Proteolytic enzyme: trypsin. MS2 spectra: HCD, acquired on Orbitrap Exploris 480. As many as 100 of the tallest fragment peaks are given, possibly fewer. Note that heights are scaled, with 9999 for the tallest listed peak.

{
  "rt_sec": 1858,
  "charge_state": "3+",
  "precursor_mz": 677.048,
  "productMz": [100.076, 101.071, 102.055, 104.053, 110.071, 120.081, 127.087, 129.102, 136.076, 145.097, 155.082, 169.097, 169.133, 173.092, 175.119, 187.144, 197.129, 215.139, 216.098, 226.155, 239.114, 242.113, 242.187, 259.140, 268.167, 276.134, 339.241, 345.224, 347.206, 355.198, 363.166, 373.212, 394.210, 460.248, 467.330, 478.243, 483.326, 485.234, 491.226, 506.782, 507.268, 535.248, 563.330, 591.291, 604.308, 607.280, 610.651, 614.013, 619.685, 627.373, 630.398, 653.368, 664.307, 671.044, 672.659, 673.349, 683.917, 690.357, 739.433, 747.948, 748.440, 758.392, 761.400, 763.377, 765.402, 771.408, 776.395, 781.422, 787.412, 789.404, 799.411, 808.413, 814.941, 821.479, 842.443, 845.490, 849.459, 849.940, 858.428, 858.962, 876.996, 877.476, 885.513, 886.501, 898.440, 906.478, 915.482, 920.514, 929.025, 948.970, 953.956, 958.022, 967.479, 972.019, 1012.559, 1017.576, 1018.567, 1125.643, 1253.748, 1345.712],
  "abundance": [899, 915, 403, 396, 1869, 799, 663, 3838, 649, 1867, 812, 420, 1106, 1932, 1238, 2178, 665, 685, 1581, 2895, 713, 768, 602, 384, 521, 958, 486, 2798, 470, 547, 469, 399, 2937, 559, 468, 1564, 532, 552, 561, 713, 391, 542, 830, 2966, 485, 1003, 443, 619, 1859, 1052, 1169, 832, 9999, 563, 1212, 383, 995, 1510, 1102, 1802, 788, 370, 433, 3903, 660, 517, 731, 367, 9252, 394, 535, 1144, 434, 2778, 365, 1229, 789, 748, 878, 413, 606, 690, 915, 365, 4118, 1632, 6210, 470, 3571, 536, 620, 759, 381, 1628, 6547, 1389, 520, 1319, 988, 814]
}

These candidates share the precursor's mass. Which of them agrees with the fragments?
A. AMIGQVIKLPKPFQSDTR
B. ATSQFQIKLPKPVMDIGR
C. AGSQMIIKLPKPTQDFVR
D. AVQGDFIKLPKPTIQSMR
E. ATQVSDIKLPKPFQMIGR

Answer B: ATSQFQIKLPKPVMDIGR.

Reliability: 99%
What each peak is: 175.119 (y1 +R) | 345.224 (y3 +IG) | 460.248 (y4 +D) | 591.291 (y5 +M) | 690.357 (y6 +V) | 787.412 (y7 +P) | 394.210 (y7++) | 1012.559 (y9 +PK) | 506.782 (y9++) | 1125.643 (y10 +L) | 563.330 (y10++) | 1253.748 (y11 +K) | 627.373 (y11++) | 683.917 (y12++ +I) | 747.948 (y13++ +Q) | 821.479 (y14++ +F) | 885.513 (y15++ +Q) | 929.025 (y16++ +S) | 619.685 (y16+++) | 653.368 (y17+++ +T) | 173.092 (b2 +AT) | 535.248 (b5 +SQF) | 776.395 (b7 +QI) | 1017.576 (b9 +KL) | 739.433 (y13-NH3++) | 876.996 (y15-NH3++) | 920.514 (y16-NH3++) | 155.082 (b2-H2O) | 242.113 (b3-H2O) | 758.392 (b7-H2O) | 145.097 (a2) | 671.044 (precursor-H2O+++) | 169.133 (internal PV-CO) | 197.129 (internal PV) | 216.098 (internal SQ) | 226.155 (internal PK) | 242.187 (internal IK) | 276.134 (internal QF) | 339.241 (internal KLP) | 363.166 (internal SQF) | 467.330 (internal KLPK) | 483.326 (internal QIKL) | 491.226 (internal SQFQ) | 101.071 (imm. Q) | 104.053 (imm. M) | 120.081 (imm. F)
Likely also present: TITGIAKEIGHSHPSVSNIVGEMTAR, 4+, precursor 677.10. Ions: 215.139 (b2) | 347.206 (y3) | 478.243 (y4) | 664.307 (y6) | 763.377 (y7) | 1345.712 (b13)